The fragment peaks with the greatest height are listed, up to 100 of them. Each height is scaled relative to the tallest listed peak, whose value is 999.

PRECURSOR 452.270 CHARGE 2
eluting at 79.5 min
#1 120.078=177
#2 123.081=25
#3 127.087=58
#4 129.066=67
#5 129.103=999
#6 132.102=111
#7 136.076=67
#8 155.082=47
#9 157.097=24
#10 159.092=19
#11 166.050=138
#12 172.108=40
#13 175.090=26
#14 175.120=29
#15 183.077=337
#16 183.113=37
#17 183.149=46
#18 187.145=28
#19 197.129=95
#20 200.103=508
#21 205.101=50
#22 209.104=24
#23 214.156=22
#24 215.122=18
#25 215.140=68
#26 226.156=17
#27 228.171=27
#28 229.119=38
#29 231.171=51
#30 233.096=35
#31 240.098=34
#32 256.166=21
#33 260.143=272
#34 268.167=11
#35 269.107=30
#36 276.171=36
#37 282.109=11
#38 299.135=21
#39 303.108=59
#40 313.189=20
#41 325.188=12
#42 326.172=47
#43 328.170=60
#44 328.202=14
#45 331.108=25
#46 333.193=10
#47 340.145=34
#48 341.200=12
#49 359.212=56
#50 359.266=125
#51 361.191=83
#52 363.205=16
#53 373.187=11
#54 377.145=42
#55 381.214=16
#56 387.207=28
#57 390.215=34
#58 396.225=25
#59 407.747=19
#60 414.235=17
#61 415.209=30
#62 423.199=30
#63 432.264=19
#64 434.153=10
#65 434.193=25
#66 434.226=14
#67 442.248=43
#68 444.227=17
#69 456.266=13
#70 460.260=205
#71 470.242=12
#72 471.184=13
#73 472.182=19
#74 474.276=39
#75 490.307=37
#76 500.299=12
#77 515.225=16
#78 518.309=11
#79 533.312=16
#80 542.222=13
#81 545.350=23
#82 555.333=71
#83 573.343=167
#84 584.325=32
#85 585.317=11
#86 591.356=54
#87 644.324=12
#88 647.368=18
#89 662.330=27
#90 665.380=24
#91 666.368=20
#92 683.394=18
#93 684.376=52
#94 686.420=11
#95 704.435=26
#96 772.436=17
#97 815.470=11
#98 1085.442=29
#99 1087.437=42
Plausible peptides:
#1 AQITMKVI, probability 99%
Formula: C40H74N10O11S; Theoretical neutral mass: 902.5259 Da; Matched intensity: 34%; Bond coverage: 6 of 7; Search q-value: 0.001; Protein: Ribonucleoside-diphosphate reductase large subunit (RRM1, P23921); Residues the ladder does not order: A1-Q2
Fragment assignments: y(1) at 132.102, a(2) at 172.108, b(2)-NH3 at 183.077, b(2) at 200.103, y(2) at 231.171, b(3) at 313.189, internal-MKV at 359.212, y(3) at 359.266, internal-TMK at 361.191, b(4)-H2O at 396.225, y(7)-H2O++ at 407.747, b(4) at 414.235, internal-TMKV at 460.260, internal-ITMK at 474.276, y(4) at 490.307, y(5)-H2O at 573.343, y(5) at 591.356, y(6) at 704.435, b(7) at 772.436, y(7)-NH3 at 815.470

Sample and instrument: The sample comes from Homo sapiens. Recorded for this sample: material: lung tumor tissue; clinical group: non-small cell lung carcinoma; extract: MHC class I immunoprecipitation (W6/32), eluted peptides. The peptides were analyzed without enzymatic digestion. Acquisition was done on orbitrap.